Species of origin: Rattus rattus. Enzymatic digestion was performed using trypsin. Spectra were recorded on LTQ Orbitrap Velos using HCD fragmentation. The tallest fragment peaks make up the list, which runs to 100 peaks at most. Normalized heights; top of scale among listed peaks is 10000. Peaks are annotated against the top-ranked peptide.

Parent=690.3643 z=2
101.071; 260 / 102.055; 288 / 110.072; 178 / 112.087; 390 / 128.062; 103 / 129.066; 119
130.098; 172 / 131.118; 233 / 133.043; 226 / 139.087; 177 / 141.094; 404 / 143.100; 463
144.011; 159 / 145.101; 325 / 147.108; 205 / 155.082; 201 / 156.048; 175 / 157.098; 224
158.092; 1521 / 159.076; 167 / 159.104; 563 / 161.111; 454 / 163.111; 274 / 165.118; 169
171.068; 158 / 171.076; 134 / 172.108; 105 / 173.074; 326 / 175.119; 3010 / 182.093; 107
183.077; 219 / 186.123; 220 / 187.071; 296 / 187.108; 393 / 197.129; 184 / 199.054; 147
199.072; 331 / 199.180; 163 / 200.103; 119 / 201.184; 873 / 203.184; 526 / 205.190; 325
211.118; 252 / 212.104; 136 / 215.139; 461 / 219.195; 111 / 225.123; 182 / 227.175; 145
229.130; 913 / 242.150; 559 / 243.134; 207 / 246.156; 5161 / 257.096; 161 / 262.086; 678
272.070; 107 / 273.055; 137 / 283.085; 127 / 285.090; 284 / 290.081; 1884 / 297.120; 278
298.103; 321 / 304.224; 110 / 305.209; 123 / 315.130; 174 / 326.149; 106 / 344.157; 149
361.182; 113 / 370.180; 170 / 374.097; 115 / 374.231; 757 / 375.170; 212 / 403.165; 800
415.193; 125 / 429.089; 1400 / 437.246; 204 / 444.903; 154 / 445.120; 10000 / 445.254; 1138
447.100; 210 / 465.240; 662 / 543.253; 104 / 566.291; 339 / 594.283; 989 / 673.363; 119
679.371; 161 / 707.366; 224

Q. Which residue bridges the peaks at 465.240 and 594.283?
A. That is a gap of 129.043, so it matches glutamate (E) (residue mass 129.043).

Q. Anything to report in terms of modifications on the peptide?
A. Yes. To be listed: an iTRAQ 8-plex tag on the N-terminus and carbamidomethylation on C1.

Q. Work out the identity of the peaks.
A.
mz,ion
246.156,y2
175.119,y1
158.092,y1-NH3
594.283,b2
229.130,y2-NH3
465.240,b1
112.087,immonium R-NH3
566.291,a2
102.055,immonium E
101.071,immonium Q
133.043,immonium C(cam)
707.366,b3
437.246,a1
315.130,int QAD
679.371,a3
344.157,y3-NH3
415.193,y4-NH3
305.209,cleaved tag
673.363,y6
361.182,y3
543.253,y5-NH3

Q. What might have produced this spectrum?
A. [iTRAQ8plex]-C[Carbamidomethyl]EILQADAR
Est. probability: 0.99

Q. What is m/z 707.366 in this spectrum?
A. The peak at m/z 707.366 belongs to b3, i.e. the first 3 residues (CEI), charge 1+.

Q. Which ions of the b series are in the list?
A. b1, b2 and b3.

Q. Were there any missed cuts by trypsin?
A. There are none.

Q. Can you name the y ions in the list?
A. y1, y2, y3 and y6.